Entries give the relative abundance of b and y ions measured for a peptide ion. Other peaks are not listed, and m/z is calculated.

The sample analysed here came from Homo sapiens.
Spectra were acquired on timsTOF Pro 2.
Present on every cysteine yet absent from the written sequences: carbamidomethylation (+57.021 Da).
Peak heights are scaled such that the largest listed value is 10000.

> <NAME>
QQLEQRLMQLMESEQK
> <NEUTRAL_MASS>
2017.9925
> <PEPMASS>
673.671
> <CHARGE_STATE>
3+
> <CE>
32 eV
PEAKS
257.124; 6230 <b2+>
370.208; 2856 <b3+>
404.214; 5542 <y3+>
432.710; 7373 <y7++>
448.751; 8569 <b7++>
491.246; 2629 <y4+>
496.740; 6914 <y8++>
499.251; 4915 <b4+>
578.301; 2800 <b9++>
620.289; 6113 <y5+>
634.843; 7598 <b10++>
696.852; 5771 <y11++>
751.329; 10000 <y6+>
760.882; 5483 <y12++>
808.400; 4915 <b13++>
825.403; 5659 <y13++>
864.413; 4285 <y7+>
881.945; 4458 <y14++>
945.974; 6455 <y15++>
992.472; 3601 <y8+>
1123.512; 3428 <y9+>
1268.678; 2285 <b10+>

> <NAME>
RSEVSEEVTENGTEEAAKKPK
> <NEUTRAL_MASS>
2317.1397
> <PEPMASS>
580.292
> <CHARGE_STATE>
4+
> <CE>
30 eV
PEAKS
244.140; 3281 <b2+>
372.261; 5947 <y3+>
373.183; 2153 <b3+>
386.240; 6050 <y7++>
472.251; 6152 <b4+>
509.246; 6460 <b9++>
529.796; 5435 <y10++>
559.283; 7642 <b5+>
571.393; 3127 <y5+>
573.767; 3435 <b10++>
586.817; 4153 <y11++>
630.789; 2307 <b11++>
642.430; 1897 <y6+>
651.338; 4871 <y12++>
688.326; 7075 <b6+>
701.862; 6152 <y13++>
709.823; 4358 <b13++>
751.396; 2769 <y14++>
771.472; 4358 <y7+>
774.345; 1846 <b14++>
817.369; 10000 <b7+>
874.384; 3281 <b16++>
880.439; 3640 <y16++>
900.515; 1025 <y8+>
916.437; 3948 <b8+>
1017.485; 4358 <b9+>
1081.527; 2461 <y20++>
1146.527; 6309 <b10+>

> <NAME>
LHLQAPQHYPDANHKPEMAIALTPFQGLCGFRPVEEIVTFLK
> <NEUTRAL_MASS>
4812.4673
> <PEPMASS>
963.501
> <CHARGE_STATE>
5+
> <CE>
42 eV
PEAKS
251.150; 2000 <b2+>
260.197; 6519 <y2+>
364.234; 3032 <b3+>
425.258; 4902 <y7++>
463.254; 6841 <b8++>
544.785; 10000 <b9++>
563.330; 5356 <b5+>
739.424; 5938 <y12++>
767.935; 8130 <y13++>
788.441; 5420 <b7+>
875.942; 6128 <b15++>
933.003; 6772 <y16++>
997.032; 6001 <y17++>
1090.029; 2773 <b19++>
1119.093; 6001 <y19++>
1146.571; 5034 <b20++>
1169.617; 8130 <y20++>
1182.089; 4839 <b21++>
1226.159; 5356 <y21++>
1289.155; 8257 <b23++>
1300.643; 5288 <b11+>
1485.723; 3484 <b13+>

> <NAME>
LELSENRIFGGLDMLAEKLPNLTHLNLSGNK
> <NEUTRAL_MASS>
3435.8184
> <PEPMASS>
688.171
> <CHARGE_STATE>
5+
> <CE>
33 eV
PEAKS
243.134; 3579 <b2+>
261.156; 7651 <y2+>
318.177; 316 <y3+>
356.218; 2703 <b3+>
405.209; 3860 <y4+>
441.743; 5366 <y8++>
443.250; 2561 <b4+>
478.264; 2561 <b8++>
492.267; 5298 <y9++>
518.293; 2070 <y5+>
551.798; 2070 <b9++>
605.831; 2913 <y11++>
632.336; 2737 <y6+>
654.357; 5298 <y12++>
665.362; 3965 <b12++>
710.899; 4841 <y13++>
722.875; 1685 <b13++>
745.420; 5649 <y7+>
774.946; 3545 <y14++>
839.468; 7368 <y15++>
842.437; 4036 <b7+>
874.986; 10000 <y16++>
882.479; 4841 <y8+>
931.528; 7124 <y17++>
944.977; 3684 <b17++>
955.521; 2106 <b8+>
983.527; 3123 <y9+>
997.049; 2947 <y18++>
1009.025; 2666 <b18++>
1054.562; 3193 <y19++>
1065.567; 2913 <b19++>
1096.611; 2561 <y10+>
1102.589; 2598 <b9+>
1159.611; 4036 <b10+>
1241.660; 2316 <y23++>
1307.707; 1965 <y12+>

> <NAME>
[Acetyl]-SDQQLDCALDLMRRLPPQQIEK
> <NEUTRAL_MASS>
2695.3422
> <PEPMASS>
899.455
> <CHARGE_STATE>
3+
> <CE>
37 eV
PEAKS
501.194; 4697 <b4+>
614.278; 3557 <b5+>
729.305; 4697 <b6+>
754.940; 6108 <y12++>
929.451; 7383 <b15++>
984.530; 6309 <y16++>
1042.043; 10000 <y17++>
1098.585; 5435 <y18++>
1162.614; 5034 <y19++>
1275.626; 6309 <b21++>

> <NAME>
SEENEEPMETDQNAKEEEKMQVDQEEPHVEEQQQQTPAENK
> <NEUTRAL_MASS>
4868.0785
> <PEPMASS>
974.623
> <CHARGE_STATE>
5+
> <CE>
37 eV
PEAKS
558.288; 5796 <y5+>
718.253; 7393 <b6+>
787.394; 10000 <y7+>
915.453; 6304 <y8+>
1043.512; 3193 <y9+>
1132.507; 7983 <y19++>

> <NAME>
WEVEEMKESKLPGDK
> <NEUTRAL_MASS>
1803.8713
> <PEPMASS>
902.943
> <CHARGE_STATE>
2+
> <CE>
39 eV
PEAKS
415.198; 5728 <b3+>
416.214; 10000 <y4+>
529.298; 8931 <y5+>
544.240; 3130 <b4+>
744.425; 6338 <y7+>
1132.603; 2900 <y10+>
1389.672; 4045 <b11+>
1390.688; 5571 <y12+>

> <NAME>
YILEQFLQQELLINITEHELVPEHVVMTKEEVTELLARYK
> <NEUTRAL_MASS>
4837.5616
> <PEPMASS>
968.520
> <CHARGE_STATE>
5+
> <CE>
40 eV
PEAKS
277.155; 7021 <b2+>
390.239; 7021 <b3+>
446.766; 10000 <y7++>
519.281; 9922 <b4+>
537.314; 7021 <y4+>
647.340; 7021 <b5+>
650.398; 3970 <y5+>
763.482; 5342 <y6+>
794.408; 5039 <b6+>
905.493; 8628 <y15++>
907.492; 4656 <b7+>
993.573; 4045 <y8+>
1023.556; 7632 <y17++>
1035.551; 3206 <b8+>
1092.641; 3740 <y9+>
1113.594; 7329 <b18++>
1136.604; 9390 <y19++>
1163.609; 4199 <b9+>
1242.680; 4199 <y21++>
1292.652; 840 <b10+>
1375.731; 9160 <y23++>

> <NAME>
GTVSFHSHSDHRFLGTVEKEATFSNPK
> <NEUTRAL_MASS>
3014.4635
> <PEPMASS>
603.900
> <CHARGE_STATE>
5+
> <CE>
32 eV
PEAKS
244.166; 4719 <y2+>
296.658; 3164 <y5++>
345.177; 1957 <b4+>
358.208; 2627 <y3+>
427.201; 3540 <b8++>
445.241; 5898 <y4+>
447.222; 2306 <y8++>
511.269; 1849 <y9++>
528.231; 3245 <b10++>
575.791; 3618 <y10++>
592.309; 9893 <y5+>
625.325; 3325 <y11++>
629.304; 3618 <b6+>
674.811; 3325 <b12++>
693.357; 3191 <y6+>
704.359; 2627 <y13++>
716.336; 831 <b7+>
764.394; 10000 <y7+>
804.887; 1930 <b14++>
833.398; 2360 <b15++>
834.436; 2064 <y15++>
853.395; 1555 <b8+>
893.436; 8418 <y8+>
933.456; 2386 <b17++>
997.977; 2145 <b18++>
1021.531; 1957 <y9+>
1055.454; 1421 <b10+>
1150.574; 509 <y10+>
1150.575; 4021 <y20++>
1194.091; 1663 <y21++>
1249.642; 268 <y11+>
1348.614; 1770 <b12+>

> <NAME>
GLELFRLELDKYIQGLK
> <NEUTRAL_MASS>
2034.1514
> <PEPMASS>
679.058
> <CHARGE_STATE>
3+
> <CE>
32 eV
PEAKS
300.155; 4927 <b3+>
415.250; 3140 <b7++>
425.263; 4976 <y7++>
445.277; 4106 <y4+>
539.319; 6089 <y9++>
558.361; 5845 <y5+>
657.874; 5845 <b11++>
660.382; 1691 <y11++>
721.424; 8115 <y6+>
738.433; 4832 <y12++>
811.967; 10000 <y13++>
829.493; 2319 <b7+>
849.519; 2029 <y7+>
859.977; 5698 <b14++>
868.509; 3381 <y14++>
888.488; 7197 <b15++>
933.030; 7148 <y15++>
945.030; 3962 <b16++>
958.536; 4880 <b8+>
964.546; 2367 <y8+>
1071.620; 2078 <b9+>
1077.630; 531 <y9+>
1186.647; 5171 <b10+>
1477.805; 3237 <b12+>

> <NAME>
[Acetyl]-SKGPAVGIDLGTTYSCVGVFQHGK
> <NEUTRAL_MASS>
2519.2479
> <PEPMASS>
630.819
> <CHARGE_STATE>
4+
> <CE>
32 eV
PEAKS
258.145; 2482 <b2+>
291.666; 4517 <b6++>
315.166; 2556 <b3+>
320.177; 2878 <b7++>
341.193; 1960 <y3+>
376.719; 8462 <b8++>
412.219; 1141 <b4+>
434.232; 3474 <b9++>
469.252; 2778 <y4+>
483.256; 4417 <b5+>
516.258; 2705 <y9++>
519.285; 2532 <b11++>
559.774; 4863 <y10++>
582.325; 2307 <b6+>
616.320; 8960 <y5+>
639.346; 3872 <b7+>
641.306; 2085 <y11++>
691.830; 2952 <y12++>
715.389; 1812 <y6+>
742.354; 2258 <y13++>
752.430; 620 <b8+>
770.864; 2208 <y14++>
772.410; 2754 <y7+>
825.396; 1985 <b16++>
827.406; 5410 <y15++>
867.457; 10000 <b9+>
871.478; 3027 <y8+>
884.920; 3921 <y16++>
941.462; 2333 <y17++>
969.973; 2357 <y18++>
980.541; 769 <b10+>
1019.507; 1638 <y19++>
1031.509; 1538 <y9+>
1037.563; 1737 <b11+>
1118.541; 943 <y10+>
1281.604; 2482 <y11+>
1382.652; 1687 <y12+>
1540.721; 1067 <y14+>

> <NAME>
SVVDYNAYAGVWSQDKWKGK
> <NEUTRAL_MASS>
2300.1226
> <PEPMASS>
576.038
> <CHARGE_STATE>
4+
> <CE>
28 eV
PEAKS
488.764; 9927 <y8++>
581.804; 7646 <y9++>
659.849; 10000 <y11++>
695.367; 6323 <y12++>
749.346; 5811 <b7+>
761.430; 1323 <y6+>
812.418; 7427 <y14++>
950.971; 1691 <y16++>
976.521; 1617 <y8+>
1008.484; 6836 <y17++>
1162.600; 5737 <y9+>

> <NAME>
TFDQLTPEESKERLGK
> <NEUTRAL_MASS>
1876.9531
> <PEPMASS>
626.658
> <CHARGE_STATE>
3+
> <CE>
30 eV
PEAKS
249.123; 1475 <b2+>
364.150; 2338 <b3+>
492.209; 1295 <b4+>
538.291; 2482 <y9++>
586.817; 2771 <y10++>
605.293; 2230 <b5+>
637.341; 7192 <y11++>
693.883; 2086 <y12++>
706.341; 1942 <b6+>
730.457; 1888 <y6+>
757.912; 4028 <y13++>
815.426; 10000 <y14++>
888.960; 1439 <y15++>
946.532; 845 <y8+>
1075.574; 558 <y9+>
1172.627; 1456 <y10+>
1273.675; 720 <y11+>
1386.759; 1205 <y12+>